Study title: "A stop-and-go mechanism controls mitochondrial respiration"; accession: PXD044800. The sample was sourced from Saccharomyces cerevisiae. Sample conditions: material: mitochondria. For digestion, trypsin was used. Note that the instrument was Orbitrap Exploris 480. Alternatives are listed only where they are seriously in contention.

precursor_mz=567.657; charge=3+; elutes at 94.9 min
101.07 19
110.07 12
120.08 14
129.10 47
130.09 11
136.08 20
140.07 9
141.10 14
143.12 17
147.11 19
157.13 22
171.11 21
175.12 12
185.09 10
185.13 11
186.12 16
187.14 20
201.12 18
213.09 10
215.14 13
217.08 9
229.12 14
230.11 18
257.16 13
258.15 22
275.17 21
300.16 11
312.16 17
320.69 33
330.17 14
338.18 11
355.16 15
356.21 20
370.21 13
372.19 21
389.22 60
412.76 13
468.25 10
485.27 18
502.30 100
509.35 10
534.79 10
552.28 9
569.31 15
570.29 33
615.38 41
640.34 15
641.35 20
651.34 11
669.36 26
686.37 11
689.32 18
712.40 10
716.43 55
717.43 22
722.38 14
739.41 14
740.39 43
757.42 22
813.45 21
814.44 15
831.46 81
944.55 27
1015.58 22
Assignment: QTGKTAVALDTILNQK - 99%
Mods: none | Cleavages seen: 10 of 15 | Source protein: ATP synthase subunit alpha, mitochondrial (ATP1, P07251) | Protein positions: 209-224 | Measured neutral mass: 1699.949 Da
What each peak is: a1 = 101.07, y1-H2O = 129.10, y1-NH3 = 130.09, internal AV-CO = 143.12, y1 = 147.11, internal AL-CO = 157.13, internal AV = 171.11, internal AL = 185.13, internal GK = 186.12, internal TI-CO = 187.14, internal LD-CO = 201.12, b2-NH3 = 213.09, internal TI = 215.14, internal DT = 217.08, internal LD = 229.12, b2 = 230.11, y2-H2O = 257.16, y2-NH3 = 258.15, y2 = 275.17, internal ALD = 300.16, internal LDT-H2O = 312.16, internal LDT = 330.17, b8-H2O^2 = 370.21, y3-NH3 = 372.19, y3 = 389.22, y4-NH3 = 485.27, y4 = 502.30, b11-H2O^2 = 534.79, b6-H2O = 569.31, b6-NH3 = 570.29, y5 = 615.38, b7-NH3 = 669.36, b7 = 686.37, y6 = 716.43, b8-H2O = 739.41, b8-NH3 = 740.39, b8 = 757.42, y7-H2O = 813.45, y7-NH3 = 814.44, y7 = 831.46, y8 = 944.55, y9 = 1015.58